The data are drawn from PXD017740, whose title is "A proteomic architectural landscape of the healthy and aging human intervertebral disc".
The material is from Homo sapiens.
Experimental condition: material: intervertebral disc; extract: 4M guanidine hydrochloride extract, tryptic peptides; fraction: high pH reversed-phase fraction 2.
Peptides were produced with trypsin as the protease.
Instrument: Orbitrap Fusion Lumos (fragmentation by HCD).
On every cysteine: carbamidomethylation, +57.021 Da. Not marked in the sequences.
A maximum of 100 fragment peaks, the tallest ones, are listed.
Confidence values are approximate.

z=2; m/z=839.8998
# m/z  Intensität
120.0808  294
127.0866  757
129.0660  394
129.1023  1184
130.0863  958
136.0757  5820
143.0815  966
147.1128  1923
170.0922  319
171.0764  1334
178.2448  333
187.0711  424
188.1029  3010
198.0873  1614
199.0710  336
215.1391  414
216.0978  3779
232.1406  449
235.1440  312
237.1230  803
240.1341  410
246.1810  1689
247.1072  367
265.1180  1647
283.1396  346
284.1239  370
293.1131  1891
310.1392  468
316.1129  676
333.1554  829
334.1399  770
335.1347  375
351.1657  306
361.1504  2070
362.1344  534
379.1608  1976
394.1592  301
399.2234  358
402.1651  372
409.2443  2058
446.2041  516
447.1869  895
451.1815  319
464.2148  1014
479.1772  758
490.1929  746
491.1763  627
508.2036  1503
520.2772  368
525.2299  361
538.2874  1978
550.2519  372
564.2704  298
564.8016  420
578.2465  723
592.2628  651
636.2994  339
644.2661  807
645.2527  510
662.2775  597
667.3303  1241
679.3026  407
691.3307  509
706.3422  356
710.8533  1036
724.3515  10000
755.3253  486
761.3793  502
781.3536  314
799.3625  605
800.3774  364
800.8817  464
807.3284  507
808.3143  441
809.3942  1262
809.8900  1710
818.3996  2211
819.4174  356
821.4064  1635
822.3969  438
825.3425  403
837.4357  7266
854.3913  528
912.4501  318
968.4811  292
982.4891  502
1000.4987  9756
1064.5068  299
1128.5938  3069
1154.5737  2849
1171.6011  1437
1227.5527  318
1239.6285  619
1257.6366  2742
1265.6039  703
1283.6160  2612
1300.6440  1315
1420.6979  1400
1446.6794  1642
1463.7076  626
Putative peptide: NTYEK(carb)YLGEEYVK, highly likely, 90%
Mods: carbamylation on K5; Elemental formula: C76H111N17O26; Monoisotopic mass: 1677.7886 Da; Precursor mass error: -2.1 ppm; Bonds covered: 11 of 12; Protein: Serotransferrin (TF, P02787); Taxon: Homo sapiens; Residues the ladder does not order: N1-T2
Interpreted peaks:
y(6) 724.35
y(8) 1000.50
y(7) 837.44
imm. Y 136.08
b(2) 216.10
a(2) 188.10
y(9)-NH3 1154.57
y(10)-NH3 1283.62
b(3)-H2O 361.15
y(3) 409.24
y(4) 538.29
b(3) 379.16
y(1) 147.11
int YE 293.11
y(2) 246.18
int TY 265.12
y(11)-NH3 1446.68
b(2)-H2O 198.09
b(4) 508.20
y(9) 1171.60
y(10) 1300.64
y(5) 667.33
y(1)-H2O 129.10
int YEK(carb) 464.21
y(1)-NH3 130.09
int TY-CO 237.12
int GEEY 479.18
b(4)-H2O 490.19
int GEE 316.11
b(4)-NH3 491.18
y(11) 1463.71
b(5)-NH3 662.28
b(3)-NH3 362.13
int YEK(carb)-H2O 446.20
y(8)-H2O 982.49
int GE 187.07
b(5) 679.30
b(6)-NH3 825.34
y(4)-H2O 520.28
int TY-H2O 247.11
y(7)-H2O 819.42
y(6)-H2O 706.34
b(2)-NH3 199.07
a(3) 351.17
int TYE 394.16